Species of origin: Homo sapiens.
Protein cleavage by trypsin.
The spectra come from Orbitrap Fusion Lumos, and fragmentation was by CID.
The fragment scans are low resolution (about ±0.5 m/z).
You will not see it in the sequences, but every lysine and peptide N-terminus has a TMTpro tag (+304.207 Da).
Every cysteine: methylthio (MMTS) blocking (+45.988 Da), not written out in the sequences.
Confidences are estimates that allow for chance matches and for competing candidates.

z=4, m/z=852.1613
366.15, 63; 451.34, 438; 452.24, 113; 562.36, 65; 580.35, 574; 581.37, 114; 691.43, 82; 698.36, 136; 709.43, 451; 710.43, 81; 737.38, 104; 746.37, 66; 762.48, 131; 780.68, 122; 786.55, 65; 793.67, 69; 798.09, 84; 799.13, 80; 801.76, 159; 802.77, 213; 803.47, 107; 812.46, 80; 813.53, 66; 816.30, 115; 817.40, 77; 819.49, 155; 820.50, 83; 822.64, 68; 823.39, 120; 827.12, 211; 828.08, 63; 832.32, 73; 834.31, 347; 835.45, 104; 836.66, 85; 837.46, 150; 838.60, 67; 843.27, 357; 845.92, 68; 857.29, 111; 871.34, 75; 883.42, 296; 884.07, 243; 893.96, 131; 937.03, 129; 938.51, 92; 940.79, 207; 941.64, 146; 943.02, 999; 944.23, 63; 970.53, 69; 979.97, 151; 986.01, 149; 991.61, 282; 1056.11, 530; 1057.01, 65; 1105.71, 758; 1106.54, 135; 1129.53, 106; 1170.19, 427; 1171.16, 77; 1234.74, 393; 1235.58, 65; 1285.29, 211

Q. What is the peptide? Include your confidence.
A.
- TATDSDERIDDEIDTEVEETQEEK, probability 99%

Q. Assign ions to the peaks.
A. y1 (451.34) | y2 (580.35) | y3 (709.43) | y4 (837.46) | y5 (938.51) | b12(2+) (827.12) | b13(2+) (883.42) | b14(2+) (940.79) | b15(2+) (991.61) | b16(2+) (1056.11) | b17(2+) (1105.71) | b18(2+) (1170.19) | b19(2+) (1234.74) | b20(2+) (1285.29) | y2-H2O (562.36) | y3-H2O (691.43) | y4-H2O (819.49) | b11(2+) or b5-H2O (762.48) | y1 13C (452.24) | y2 13C (581.37) | y3 13C (710.43) | y4-H2O 13C (820.50) | y4 13C (838.60)